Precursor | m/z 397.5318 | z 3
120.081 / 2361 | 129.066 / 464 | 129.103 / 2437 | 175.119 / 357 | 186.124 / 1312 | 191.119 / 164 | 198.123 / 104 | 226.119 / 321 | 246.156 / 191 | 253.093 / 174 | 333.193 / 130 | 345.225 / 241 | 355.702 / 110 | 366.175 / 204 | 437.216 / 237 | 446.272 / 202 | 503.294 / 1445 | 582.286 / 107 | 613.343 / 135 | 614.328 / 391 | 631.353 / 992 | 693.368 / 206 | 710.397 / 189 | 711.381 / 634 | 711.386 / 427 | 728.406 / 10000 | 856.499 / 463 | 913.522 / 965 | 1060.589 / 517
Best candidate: HDIAATANSYK
Probability correct: 0.90
Alternative assignments: none close
Formula: C51H79N15O18
Mass error: +0.7 ppm
Matched intensity: 12%
Bond coverage: 4 of 10
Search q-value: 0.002
Species: Trichoplusia ni
Precursor neutral mass: 1189.574 Da
Order not shown by the fragments: H1-D2, A5-T6, A7-K11
Fragment ions:
582.286 → y5
253.093 → b2 +HD
366.175 → b3 +I
437.216 → b4 +A
129.103 → y1-H2O

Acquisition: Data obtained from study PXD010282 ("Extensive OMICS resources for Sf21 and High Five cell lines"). Species listed for the study: Spodoptera frugiperda and Trichoplusia ni. Conditions of this sample: strain: High Five; material: cells; extract: tryptic peptides, high pH reversed-phase prefractionated; method: MaxQuant Andromeda peak list, HCD FTMS. Protease: trypsin. Processing: isotope clusters collapsed and converted to charge 1; other peaks left as measured.